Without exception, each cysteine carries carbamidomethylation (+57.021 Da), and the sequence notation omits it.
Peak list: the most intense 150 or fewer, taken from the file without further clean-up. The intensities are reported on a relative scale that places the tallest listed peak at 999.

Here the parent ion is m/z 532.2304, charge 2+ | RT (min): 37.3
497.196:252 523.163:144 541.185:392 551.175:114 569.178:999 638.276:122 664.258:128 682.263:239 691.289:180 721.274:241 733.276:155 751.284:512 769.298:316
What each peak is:
y6 691.29
b6 569.18
b7 +L 682.26
b8 +S 769.30
b6-H2O 551.18
b7-H2O 664.26
b8-H2O 751.28
a6 541.19
Rank 1: SVDAGDLSLY and an aluminium ion in place of three protons (+23.958 Da), position not fixed by the fragments (40%); something else (60%)
Neutral mass: 1062.446 Da

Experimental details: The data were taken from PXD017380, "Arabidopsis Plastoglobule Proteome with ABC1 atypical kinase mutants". The sample is from Arabidopsis thaliana. Conditions of this sample: strain: Col-0; time: 2.5 weeks growth; medium: soil, 16 hour photoperiod. Proteins were proteolysed with trypsin. The instrument in this experiment was Q Exactive.